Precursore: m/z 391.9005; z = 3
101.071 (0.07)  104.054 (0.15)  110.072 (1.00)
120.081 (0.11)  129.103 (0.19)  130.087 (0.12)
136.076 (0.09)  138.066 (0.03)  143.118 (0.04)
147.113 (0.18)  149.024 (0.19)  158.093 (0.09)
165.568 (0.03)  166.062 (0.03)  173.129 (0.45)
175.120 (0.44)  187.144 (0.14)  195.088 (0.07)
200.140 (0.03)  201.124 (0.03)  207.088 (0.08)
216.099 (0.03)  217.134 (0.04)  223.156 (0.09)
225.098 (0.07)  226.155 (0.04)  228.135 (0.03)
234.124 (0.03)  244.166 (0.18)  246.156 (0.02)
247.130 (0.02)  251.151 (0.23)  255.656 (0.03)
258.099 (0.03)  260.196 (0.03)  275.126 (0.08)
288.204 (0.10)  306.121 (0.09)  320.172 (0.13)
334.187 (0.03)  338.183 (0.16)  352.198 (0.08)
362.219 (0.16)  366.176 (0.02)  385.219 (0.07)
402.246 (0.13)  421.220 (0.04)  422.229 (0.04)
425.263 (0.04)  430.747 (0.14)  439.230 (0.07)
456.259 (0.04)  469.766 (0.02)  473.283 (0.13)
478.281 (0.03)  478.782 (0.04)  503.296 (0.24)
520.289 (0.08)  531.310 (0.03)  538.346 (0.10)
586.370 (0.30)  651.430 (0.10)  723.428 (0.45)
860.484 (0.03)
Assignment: ISLHHLNIAR
Certainty: confident
Elemental formula: C52H88N18O13
Error: +1.6 ppm
Source protein: NADPH--cytochrome P450 reductase (cprA, Q7SEI4)
Measured neutral mass: 1172.680 Da
Stretches of unproven order: I1-S2, N7-I8
Peaks accounted for:
m/z 110.072: immonium H
m/z 158.093: y1-17
m/z 173.129: a2
m/z 175.120: y1
m/z 200.140: internal LN-28
m/z 201.124: b2
m/z 217.134: b4-18^2
m/z 223.156: internal LH-28
m/z 228.135: internal LN
m/z 246.156: y2
m/z 247.130: internal HH-28
m/z 251.151: internal LH
m/z 275.126: internal HH
m/z 320.172: internal SLH-18
m/z 338.183: internal SLH
m/z 362.219: y6^2
m/z 422.229: y7-17^2
m/z 430.747: y7^2
m/z 456.259: y4-17
m/z 473.283: y4
m/z 478.281: internal HLNI
m/z 478.782: y8-17^2
m/z 586.370: y5
m/z 723.428: y6
m/z 860.484: y7

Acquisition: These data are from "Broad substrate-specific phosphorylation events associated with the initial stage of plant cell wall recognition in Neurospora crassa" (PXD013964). Source organism: Neurospora crassa. Protease: trypsin. The mass spectrometer was Q Exactive.